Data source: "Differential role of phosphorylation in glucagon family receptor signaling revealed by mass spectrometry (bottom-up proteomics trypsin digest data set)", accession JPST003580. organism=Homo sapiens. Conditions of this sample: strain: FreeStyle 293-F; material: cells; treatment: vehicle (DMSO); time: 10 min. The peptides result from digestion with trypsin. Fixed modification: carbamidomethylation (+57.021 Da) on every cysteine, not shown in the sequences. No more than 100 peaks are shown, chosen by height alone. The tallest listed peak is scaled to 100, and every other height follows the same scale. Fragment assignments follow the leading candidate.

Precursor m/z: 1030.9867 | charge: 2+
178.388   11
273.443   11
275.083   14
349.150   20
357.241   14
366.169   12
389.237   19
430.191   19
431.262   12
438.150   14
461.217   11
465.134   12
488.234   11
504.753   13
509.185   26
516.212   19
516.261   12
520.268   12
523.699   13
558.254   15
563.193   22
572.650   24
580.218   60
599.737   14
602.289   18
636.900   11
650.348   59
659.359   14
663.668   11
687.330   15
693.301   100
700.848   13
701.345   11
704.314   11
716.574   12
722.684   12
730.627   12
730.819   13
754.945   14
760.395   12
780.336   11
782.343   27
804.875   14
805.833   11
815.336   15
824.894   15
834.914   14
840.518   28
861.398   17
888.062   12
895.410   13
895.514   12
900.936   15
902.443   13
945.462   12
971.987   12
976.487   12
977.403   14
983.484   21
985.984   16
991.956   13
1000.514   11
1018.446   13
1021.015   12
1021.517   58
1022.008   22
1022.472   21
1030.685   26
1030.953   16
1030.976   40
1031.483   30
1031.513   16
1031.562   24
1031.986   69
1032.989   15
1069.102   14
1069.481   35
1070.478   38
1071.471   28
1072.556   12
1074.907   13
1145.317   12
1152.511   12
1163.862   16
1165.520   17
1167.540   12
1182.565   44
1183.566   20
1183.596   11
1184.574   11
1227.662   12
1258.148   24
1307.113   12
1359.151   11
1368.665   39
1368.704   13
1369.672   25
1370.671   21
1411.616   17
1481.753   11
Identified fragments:
389.24  y3
650.35  y5
1069.48  y8
1182.57  y9
1368.67  y11
1481.75  y12
349.15  b3
509.19  b4
580.22  b5
693.30  b6
780.34  b7
1152.51  b10
1411.62  b12
563.19  b5-NH3
861.40  b8-H2O
1022.47  prec-NH3^2+
1070.48  y8 isotope
1183.57  y9 isotope
1184.57  y9 2nd isotope
1369.67  y11 isotope
1370.67  y11 2nd isotope
Interpretation: AYNCAISVICCVFNELK, probability 0.99
PTMs: only the fixed ones; Molecular formula: C89H141N23O27S3; Calculated monoisotopic mass: 2059.9529 Da; Precursor error: +2.9 ppm; Intensity explained: 33%; Bond coverage: 10 of 16; Source protein: DNA-dependent protein kinase catalytic subunit (PRKDC, P78527); Neutral mass: 2059.959 Da; Order taken from the database: A1-N3, C11-V12, F13-N14, E15-K17